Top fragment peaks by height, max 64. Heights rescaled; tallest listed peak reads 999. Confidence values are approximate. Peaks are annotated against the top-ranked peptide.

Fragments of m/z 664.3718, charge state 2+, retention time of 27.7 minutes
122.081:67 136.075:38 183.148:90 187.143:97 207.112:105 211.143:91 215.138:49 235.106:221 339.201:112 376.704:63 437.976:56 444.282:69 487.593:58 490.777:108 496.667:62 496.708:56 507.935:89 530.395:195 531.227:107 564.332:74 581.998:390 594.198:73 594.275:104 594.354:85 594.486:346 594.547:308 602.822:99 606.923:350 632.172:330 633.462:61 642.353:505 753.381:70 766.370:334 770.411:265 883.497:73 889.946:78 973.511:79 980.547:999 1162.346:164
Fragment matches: 642.353 y5, 770.411 y6, 883.497 y7, 980.547 y8, 490.777 y8^2, 235.106 b2, 753.381 y6-NH3, 376.704 y6-H2O^2, 207.112 a2, 339.201 PIQ internal, 136.075 imm Y
Proposed sequence: AYLPIQPELQR, probability 99%
Mods: none; Chemical formula: C61H98N16O17; Monoisotopic mass: 1326.7296 Da; Precursor error: -0.4 ppm; Share of listed intensity explained: 39%; Backbone bonds with an ion: 5 of 10; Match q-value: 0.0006; From protein: S1 motif domain-containing protein (SS50377_10450, V6LXF8); Protein positions: 248-258; Protein's organism: Spironucleus salmonicida; Precursor neutral mass: 1326.729 Da

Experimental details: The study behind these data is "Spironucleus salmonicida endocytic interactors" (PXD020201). The material is from Spironucleus salmonicida. Native anti-HA co-immunoprecipitation from wild-type and HA-CHC transgenic S. salmonicida trophozoites without cross-linking; SDS-PAGE, Instant blue staining, in-gel trypsin digestion; label-free LC-MS/MS on Orbitrap Fusion Lumos; Scaffold spectral-count filtering. Recorded for this sample: extract: native anti-HA co-immunoprecipitation eluate. Protein digestion was performed with trypsin. Acquired on Orbitrap Fusion Lumos.